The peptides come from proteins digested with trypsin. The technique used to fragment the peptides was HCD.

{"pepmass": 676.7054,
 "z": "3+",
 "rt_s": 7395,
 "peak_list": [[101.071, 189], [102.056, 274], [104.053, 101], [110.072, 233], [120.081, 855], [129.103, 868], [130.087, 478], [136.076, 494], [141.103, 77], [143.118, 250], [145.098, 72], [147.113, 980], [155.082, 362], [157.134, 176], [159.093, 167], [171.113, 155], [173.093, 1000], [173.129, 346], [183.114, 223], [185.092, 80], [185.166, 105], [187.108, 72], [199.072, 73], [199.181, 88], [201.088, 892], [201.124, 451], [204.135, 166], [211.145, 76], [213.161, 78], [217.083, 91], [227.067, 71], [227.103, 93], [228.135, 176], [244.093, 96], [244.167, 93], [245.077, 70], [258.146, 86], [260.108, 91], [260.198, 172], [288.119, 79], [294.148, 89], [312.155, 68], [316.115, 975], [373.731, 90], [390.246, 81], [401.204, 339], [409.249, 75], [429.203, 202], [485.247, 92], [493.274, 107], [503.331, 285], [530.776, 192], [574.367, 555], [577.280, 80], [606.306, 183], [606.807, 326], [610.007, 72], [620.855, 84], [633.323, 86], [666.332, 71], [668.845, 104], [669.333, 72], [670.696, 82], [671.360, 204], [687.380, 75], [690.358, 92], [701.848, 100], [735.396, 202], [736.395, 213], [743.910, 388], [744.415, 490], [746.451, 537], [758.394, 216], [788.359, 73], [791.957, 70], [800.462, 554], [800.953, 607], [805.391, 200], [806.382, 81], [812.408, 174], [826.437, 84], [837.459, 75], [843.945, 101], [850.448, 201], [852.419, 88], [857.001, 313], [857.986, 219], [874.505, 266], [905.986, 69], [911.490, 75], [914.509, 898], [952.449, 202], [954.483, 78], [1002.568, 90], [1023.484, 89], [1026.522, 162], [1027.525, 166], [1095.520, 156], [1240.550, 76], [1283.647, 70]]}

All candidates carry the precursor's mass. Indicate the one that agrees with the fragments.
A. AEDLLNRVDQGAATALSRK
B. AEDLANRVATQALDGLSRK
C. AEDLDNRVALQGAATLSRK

AEDLLNRVDQGAATALSRK, choice A. Matches (b and y ions) = 19 for A, 9 for B and 11 for C.

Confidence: 99%
Peak assignments: 101.071 (imm. Q); 102.056 (imm. E); 129.103 (y1-H2O); 130.087 (y1-NH3); 147.113 (y1); 173.093 (a2); 173.129 (internal LS-CO); 183.114 (internal LS-H2O); 201.088 (b2); 201.124 (internal LS); 217.083 (internal ED-CO); 227.067 (internal ED-H2O); 228.135 (internal LN); 244.093 (internal DQ); 245.077 (internal ED); 288.119 (a3); 316.115 (b3); 373.731 (y7++); 390.246 (y3); 401.204 (a4); 409.249 (y8++); 429.203 (b4); 485.247 (internal NRVD); 493.274 (y10-NH3++); 503.331 (y4); 574.367 (y5); 606.306 (b11++); 610.007 (y17+++); 670.696 (parent-H2O+++); 735.396 (y14-NH3++); 743.910 (y14++); 744.415 (y14++ isotope); 746.451 (y7); 800.462 (y15++); 857.001 (y16++); 874.505 (y9); 905.986 (y17-NH3++); 911.490 (b8); 914.509 (y17++); 1002.568 (y10); 1026.522 (b9); 1027.525 (b9 isotope)